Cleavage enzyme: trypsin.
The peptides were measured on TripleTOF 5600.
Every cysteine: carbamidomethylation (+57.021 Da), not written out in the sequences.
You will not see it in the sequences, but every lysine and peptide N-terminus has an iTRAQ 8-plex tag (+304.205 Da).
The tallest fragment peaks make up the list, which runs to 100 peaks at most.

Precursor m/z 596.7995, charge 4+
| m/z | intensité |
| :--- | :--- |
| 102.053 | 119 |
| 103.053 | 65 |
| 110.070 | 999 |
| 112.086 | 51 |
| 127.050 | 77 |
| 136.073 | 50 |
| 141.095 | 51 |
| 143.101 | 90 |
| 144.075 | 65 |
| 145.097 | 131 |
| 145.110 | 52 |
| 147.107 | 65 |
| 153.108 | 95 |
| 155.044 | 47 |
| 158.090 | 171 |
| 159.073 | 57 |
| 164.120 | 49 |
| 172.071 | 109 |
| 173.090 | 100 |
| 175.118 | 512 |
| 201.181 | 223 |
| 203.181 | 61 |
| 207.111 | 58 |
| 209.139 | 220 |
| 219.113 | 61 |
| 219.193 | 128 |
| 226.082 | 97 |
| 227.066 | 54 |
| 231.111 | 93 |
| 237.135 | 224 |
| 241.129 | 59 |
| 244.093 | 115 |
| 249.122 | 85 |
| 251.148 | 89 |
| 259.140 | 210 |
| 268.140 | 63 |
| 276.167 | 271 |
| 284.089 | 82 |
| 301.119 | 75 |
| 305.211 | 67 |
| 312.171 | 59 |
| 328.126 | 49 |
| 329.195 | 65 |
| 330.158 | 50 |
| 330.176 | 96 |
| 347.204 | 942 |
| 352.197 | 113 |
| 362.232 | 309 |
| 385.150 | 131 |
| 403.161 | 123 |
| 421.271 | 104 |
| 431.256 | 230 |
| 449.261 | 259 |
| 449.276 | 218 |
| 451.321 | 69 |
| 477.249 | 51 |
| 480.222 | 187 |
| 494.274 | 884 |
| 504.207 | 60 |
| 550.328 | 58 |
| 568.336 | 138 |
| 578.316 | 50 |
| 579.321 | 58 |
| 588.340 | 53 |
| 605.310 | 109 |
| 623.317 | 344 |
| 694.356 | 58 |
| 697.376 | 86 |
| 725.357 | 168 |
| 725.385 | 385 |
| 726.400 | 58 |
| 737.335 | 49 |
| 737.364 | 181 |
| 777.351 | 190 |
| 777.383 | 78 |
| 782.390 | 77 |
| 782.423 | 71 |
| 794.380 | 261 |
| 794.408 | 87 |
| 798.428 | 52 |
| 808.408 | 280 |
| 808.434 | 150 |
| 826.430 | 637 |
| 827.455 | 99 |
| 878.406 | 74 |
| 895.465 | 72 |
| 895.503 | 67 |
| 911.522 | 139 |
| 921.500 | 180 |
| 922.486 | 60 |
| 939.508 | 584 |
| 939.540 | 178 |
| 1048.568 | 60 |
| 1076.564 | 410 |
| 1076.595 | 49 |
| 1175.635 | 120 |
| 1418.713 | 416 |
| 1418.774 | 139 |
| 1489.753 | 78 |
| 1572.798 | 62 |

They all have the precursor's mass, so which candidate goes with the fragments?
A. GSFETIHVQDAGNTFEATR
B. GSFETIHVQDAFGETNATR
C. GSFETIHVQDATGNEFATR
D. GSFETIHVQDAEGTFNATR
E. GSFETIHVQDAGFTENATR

C fits best.

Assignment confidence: very strong
Assignments:
imm(H)	110.07
imm(R-NH3)	112.09
int. AT-CO	145.10
y1-NH3	158.09
int. GN	172.07
int. AT	173.09
y1	175.12
int. HV-CO	209.14
int. FA	219.11
int. HV	237.14
int. QD	244.09
int. IH	251.15
y2-NH3	259.14
y2	276.17
tag ion	305.21
y3-H2O	329.20
y3-NH3	330.18
y3	347.20
int. TIH	352.20
b1	362.23
a2	421.27
b2-H2O	431.26
b2	449.26
y4-NH3	477.25
int. HVQD	480.22
y4	494.27
a3	568.34
b3-H2O	578.32
b8-H2O^2	579.32
y5-H2O	605.31
y5	623.32
b4	725.39
y6	737.36
y7-NH3	777.35
y7	794.38
a5	798.43
b5-H2O	808.41
b5	826.43
y8-NH3	878.41
b6-H2O	921.50
b6	939.51
a7	1048.57
b7	1076.56
b8	1175.64
b10	1418.71
b11	1489.75
b12-H2O	1572.80